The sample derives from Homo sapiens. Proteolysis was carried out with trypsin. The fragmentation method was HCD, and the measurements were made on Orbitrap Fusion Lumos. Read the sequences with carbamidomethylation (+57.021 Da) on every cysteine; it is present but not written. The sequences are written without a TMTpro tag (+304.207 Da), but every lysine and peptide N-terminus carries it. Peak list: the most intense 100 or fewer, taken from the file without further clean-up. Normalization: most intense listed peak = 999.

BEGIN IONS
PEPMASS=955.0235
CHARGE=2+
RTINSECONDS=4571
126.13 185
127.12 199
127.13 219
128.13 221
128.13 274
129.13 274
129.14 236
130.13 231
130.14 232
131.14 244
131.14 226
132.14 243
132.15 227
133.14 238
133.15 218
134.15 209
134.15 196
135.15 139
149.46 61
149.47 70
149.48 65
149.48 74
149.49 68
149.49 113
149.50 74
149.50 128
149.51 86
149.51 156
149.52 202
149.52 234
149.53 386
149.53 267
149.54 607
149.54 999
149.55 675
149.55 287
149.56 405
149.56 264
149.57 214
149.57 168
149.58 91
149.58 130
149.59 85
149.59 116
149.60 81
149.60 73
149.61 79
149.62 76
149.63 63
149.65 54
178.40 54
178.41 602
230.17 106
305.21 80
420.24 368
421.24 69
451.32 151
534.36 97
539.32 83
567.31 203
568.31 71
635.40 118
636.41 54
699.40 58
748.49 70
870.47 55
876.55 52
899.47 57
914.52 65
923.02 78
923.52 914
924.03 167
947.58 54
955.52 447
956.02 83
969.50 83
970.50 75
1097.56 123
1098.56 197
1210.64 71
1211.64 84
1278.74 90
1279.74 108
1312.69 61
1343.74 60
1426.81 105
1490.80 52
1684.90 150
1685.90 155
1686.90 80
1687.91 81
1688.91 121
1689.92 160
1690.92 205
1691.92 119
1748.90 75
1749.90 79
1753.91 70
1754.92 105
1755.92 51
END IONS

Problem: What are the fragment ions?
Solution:
y(1): 451.32
y(3): 699.40
b(1): 420.24
b(2): 567.31
b(6): 969.50
b(7): 1097.56
b(8): 1210.64
y(2)-CH4SO: 534.36
y(3)-CH4SO: 635.40
y(4)-CH4SO: 748.49
y(5)-CH4SO: 876.55
y(5)-NH3: 923.52
y(6)-CH4SO: 947.58
y(9)-CH4SO: 1278.74
a(2): 539.32
precursor-CH4SO^2+: 923.02
intact tag: 305.21
tag reporter: 126.13
tag reporter: 127.12
tag reporter: 127.13
tag reporter: 128.13
tag reporter: 128.13
tag reporter: 129.13
tag reporter: 129.14
tag reporter: 130.13
tag reporter: 130.14
tag reporter: 131.14
tag reporter: 131.14
tag reporter: 132.14
tag reporter: 132.15
tag reporter: 133.14
tag reporter: 133.15
tag reporter: 134.15
tag reporter: 134.15
tag reporter: 135.15
b(1) 13C: 421.24
b(2) 13C: 568.31
y(3)-CH4SO 13C: 636.41
b(6) 13C: 970.50
b(8) 13C: 1211.64
y(9)-CH4SO 13C: 1279.74

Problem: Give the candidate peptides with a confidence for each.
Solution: DFPSFAQLTM(+15.99)K
Estimated probability: 0.99
Lower-ranked matches: nothing close